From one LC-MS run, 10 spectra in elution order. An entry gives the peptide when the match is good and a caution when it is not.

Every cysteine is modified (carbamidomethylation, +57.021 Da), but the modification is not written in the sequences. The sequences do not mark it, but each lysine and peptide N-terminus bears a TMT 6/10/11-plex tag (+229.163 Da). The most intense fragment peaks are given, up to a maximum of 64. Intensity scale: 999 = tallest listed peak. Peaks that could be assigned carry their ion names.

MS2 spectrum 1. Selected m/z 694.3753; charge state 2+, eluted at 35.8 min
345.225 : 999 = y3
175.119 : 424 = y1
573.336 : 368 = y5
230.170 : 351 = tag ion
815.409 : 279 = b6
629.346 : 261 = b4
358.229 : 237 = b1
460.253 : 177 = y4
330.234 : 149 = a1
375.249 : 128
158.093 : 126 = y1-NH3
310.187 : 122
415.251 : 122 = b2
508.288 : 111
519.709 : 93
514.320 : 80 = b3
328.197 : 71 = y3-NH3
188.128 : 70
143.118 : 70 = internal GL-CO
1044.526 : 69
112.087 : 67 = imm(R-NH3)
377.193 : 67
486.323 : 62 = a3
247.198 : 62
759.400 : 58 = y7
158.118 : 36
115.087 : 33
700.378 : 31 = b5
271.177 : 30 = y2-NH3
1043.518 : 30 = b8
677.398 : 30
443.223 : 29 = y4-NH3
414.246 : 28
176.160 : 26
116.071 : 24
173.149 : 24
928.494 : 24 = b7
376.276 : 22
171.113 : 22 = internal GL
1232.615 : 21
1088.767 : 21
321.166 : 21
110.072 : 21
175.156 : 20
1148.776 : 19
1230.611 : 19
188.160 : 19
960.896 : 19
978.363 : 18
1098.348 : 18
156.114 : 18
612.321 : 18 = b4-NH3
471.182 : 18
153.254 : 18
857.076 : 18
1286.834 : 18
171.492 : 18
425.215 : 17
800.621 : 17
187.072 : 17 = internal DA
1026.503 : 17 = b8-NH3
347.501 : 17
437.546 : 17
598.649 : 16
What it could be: {"QGVDADIN(+0.98)GLR": "99%"}
Molecular formula: C55[13C]4H99N16[15N]O21; Bonds covered: 9 of 10; Measured neutral mass: 1386.736 Da

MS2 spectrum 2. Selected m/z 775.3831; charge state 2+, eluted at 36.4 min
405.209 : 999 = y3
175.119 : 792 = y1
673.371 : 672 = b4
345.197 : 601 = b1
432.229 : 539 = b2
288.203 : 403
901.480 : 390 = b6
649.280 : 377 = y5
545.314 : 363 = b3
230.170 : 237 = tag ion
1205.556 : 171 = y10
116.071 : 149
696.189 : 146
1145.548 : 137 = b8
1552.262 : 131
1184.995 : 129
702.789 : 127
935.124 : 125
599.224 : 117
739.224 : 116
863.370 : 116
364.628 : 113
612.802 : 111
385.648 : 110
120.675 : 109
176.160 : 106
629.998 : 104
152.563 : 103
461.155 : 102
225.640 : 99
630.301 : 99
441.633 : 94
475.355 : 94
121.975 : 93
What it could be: {"DSIQLDEDSE(+14.02)R": "90%"}
Molecular formula: C60[13C]4H105N16[15N]O27; Bonds covered: 7 of 10; Measured neutral mass: 1548.752 Da

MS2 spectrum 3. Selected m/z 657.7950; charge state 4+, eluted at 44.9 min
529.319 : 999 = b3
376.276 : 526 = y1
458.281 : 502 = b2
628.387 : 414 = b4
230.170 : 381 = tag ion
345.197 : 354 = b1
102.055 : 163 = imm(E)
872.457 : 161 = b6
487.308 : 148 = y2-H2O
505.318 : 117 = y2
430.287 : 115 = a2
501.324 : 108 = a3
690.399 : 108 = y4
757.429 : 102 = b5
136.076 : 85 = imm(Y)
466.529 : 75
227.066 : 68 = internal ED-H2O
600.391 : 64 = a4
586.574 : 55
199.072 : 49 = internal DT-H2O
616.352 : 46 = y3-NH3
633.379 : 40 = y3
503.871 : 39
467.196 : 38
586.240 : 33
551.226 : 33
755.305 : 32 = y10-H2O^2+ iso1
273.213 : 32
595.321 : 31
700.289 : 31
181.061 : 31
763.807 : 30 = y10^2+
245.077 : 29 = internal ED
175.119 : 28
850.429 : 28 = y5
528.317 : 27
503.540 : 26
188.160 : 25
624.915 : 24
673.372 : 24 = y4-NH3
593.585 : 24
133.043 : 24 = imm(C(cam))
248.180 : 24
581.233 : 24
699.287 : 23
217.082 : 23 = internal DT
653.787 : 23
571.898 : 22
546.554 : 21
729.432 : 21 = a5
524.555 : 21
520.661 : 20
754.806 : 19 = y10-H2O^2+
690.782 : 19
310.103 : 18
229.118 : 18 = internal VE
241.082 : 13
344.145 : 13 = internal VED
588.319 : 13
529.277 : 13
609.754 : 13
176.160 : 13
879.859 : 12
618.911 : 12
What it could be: {"DLAVEDTEEYSCVCGQEK with a calcium ion in place of two protons (+37.947 Da); the site is not settled": "90%"}
Measured neutral mass: 2627.151 Da

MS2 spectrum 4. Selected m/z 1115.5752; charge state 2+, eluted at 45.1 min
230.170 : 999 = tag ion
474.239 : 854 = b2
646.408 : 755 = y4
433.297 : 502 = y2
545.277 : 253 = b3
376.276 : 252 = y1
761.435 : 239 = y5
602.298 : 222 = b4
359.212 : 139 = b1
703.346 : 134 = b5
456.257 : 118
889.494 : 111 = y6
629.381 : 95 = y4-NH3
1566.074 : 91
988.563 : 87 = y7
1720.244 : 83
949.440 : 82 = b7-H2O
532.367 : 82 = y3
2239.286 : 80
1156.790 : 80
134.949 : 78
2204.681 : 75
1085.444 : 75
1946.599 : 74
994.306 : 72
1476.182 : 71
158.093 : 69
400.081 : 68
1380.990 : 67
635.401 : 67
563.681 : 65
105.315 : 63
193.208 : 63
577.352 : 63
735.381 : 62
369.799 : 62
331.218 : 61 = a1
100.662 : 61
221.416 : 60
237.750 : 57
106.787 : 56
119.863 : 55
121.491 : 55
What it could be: {"EDAGTYTFQVQN(+0.98)NVGK": "99%"}
Molecular formula: C92[13C]8H154N22[15N]2O33; Bonds covered: 12 of 15; Measured neutral mass: 2229.136 Da

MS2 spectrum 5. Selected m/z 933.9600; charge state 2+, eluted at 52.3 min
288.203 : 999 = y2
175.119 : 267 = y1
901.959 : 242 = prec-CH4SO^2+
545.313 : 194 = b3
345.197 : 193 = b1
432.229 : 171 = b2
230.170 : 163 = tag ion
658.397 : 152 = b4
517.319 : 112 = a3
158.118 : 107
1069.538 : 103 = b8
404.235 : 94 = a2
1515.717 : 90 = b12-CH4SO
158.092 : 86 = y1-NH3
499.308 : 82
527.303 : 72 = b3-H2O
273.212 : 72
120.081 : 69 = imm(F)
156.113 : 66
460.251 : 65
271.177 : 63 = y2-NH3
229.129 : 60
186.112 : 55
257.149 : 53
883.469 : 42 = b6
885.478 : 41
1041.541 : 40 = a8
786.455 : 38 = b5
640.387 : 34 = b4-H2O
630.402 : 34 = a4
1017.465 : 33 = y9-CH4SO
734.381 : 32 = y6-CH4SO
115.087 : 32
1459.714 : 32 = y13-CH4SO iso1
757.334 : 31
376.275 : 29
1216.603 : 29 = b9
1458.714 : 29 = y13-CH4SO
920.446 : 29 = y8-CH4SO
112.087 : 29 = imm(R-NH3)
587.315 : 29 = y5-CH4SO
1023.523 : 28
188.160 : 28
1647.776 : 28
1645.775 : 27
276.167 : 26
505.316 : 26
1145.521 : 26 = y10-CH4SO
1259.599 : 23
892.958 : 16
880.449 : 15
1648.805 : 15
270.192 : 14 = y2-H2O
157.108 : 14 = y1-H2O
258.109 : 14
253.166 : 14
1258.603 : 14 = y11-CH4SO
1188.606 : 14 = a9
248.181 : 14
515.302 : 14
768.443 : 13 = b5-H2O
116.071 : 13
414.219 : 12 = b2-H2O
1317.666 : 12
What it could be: {"DSLLQD(-18.01)GEFTM(+15.99)DLR": "90%"}
Molecular formula: C77[13C]4H128N19[15N]O28S; Bonds covered: 10 of 13; Measured neutral mass: 1865.905 Da

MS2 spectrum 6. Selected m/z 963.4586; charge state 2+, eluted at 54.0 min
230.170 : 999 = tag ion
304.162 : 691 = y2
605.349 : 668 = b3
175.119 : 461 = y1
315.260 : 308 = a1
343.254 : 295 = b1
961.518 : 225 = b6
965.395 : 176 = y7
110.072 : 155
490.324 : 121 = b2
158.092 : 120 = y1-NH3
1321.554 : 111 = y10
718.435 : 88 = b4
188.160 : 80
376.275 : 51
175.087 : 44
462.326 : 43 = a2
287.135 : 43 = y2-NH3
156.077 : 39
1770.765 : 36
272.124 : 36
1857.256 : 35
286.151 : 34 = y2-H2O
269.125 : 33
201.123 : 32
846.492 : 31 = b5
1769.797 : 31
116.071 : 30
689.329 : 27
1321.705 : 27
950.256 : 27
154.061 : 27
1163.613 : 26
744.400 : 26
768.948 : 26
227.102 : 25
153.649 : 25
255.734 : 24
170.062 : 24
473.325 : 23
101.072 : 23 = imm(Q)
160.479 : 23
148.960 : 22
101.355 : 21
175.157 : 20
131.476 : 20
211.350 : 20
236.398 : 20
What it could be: {"IFDLQDW(+15.99)SQEDER": "75%"}
Measured neutral mass: 1924.903 Da

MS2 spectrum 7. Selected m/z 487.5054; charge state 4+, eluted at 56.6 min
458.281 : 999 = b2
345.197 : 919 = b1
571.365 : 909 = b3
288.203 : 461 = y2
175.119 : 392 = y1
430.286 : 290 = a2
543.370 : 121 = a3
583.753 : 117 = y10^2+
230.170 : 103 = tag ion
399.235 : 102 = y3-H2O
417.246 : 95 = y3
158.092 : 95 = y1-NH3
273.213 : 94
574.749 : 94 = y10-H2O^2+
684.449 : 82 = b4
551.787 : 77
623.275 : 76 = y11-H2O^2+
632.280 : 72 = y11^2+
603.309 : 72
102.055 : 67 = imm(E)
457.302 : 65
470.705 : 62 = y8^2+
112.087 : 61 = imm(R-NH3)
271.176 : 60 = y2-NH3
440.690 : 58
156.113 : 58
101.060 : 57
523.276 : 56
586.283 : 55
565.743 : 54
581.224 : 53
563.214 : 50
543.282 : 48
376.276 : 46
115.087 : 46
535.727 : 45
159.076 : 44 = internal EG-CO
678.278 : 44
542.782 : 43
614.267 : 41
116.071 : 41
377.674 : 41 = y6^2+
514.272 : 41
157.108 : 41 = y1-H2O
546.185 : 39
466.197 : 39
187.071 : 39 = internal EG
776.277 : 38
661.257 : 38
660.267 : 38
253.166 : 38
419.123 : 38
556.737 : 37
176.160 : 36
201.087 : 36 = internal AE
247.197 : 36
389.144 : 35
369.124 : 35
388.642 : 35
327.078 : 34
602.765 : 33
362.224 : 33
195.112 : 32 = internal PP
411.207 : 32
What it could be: {"DILIPPEGELDAELR plus a calcium ion in place of two protons (+37.947 Da), site not determined": "90%"}
Measured neutral mass: 1945.992 Da

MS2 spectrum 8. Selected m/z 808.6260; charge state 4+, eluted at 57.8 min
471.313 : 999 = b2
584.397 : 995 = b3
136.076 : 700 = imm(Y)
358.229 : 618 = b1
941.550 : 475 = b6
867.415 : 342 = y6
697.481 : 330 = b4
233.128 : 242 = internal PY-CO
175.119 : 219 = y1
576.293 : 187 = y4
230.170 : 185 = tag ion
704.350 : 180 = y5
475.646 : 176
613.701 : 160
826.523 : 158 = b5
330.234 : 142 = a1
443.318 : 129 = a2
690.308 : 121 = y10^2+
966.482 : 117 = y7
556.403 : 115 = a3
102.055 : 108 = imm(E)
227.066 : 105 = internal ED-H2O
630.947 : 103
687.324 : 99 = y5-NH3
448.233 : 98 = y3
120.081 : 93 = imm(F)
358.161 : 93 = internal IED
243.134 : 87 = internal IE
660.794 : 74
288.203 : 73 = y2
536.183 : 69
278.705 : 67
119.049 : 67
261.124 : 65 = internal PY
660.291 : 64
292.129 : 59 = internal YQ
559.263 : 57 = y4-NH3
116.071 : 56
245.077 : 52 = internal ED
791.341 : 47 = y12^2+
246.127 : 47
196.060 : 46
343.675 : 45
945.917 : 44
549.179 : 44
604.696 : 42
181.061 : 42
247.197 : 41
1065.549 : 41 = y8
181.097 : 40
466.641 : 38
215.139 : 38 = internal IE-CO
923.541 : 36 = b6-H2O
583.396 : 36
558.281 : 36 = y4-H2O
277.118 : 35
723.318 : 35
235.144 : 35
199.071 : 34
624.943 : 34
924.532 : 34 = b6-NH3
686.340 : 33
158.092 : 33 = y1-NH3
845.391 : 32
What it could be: {"QLIIEDPYYGNDSDFEVVYQQCLR + a calcium ion in place of two protons (+37.947 Da) (site open)": "90%"}
Measured neutral mass: 3230.475 Da

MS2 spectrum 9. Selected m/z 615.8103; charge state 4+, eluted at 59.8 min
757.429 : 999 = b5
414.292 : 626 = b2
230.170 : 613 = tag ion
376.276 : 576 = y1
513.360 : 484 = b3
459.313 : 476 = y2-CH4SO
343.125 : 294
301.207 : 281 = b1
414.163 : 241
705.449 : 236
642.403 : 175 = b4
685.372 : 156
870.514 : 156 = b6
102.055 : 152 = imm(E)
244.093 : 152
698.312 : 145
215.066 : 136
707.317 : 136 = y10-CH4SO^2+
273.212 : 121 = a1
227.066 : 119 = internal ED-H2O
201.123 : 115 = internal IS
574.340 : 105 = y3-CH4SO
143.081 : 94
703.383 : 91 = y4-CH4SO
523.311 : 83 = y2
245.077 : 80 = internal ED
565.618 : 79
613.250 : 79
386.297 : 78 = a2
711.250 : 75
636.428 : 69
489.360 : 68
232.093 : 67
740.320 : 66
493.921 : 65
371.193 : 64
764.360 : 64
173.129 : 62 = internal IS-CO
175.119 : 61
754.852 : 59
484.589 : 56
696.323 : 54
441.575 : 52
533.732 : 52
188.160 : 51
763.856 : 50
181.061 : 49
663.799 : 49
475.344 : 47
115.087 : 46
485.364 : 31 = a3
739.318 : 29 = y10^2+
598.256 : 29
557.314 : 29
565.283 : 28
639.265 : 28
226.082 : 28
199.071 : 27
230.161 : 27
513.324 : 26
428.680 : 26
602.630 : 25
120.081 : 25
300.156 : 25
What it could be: {"ALVEDIISLEEVDEDM(+15.99)K + a calcium ion in place of two protons (+37.947 Da) (site open)": "90%"}
Measured neutral mass: 2459.212 Da

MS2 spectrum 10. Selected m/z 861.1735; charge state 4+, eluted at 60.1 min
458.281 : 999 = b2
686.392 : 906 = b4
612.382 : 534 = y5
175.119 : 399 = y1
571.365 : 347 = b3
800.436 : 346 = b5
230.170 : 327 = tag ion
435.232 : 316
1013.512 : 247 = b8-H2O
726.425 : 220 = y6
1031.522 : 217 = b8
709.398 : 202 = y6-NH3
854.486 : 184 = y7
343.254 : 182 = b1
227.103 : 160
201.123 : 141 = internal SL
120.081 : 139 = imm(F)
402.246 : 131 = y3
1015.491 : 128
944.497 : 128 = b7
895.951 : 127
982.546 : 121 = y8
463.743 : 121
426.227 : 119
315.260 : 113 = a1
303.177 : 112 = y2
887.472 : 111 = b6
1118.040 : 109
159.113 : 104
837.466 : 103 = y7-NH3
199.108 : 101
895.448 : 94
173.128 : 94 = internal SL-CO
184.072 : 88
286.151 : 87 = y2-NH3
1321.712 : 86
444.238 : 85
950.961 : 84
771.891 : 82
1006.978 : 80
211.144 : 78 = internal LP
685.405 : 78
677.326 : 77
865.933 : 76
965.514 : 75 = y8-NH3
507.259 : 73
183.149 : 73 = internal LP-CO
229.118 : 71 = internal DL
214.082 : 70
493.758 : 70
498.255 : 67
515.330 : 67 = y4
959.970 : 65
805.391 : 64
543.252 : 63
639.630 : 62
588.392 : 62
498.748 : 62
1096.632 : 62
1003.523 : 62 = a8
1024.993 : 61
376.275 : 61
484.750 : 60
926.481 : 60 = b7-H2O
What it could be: {"LDLDNSGSLSVEEFM(+15.99)SLPELQQNPLVQR with a calcium ion in place of two protons (+37.947 Da) (unlocalised)": "70%", "LDLDNSGSLSVEEFMSLP(+15.99)ELQQNPLVQR and a calcium ion in place of two protons (+37.947 Da), position not fixed by the fragments": "15%"}
Localization is not certain.
Measured neutral mass: 3440.665 Da

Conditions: Taxon: Mus musculus. Recorded for this sample: strain: C57BL/6 background; material: tibialis anterior muscle; health: mixed: healthy and Duchenne muscular dystrophy models; time: 16 weeks of age; multiplexed genotypes: wild type, mdx, mdx52 (3 mice each); fraction: IEF fraction 01. Digestion: trypsin. These are HCD spectra acquired on Q Exactive.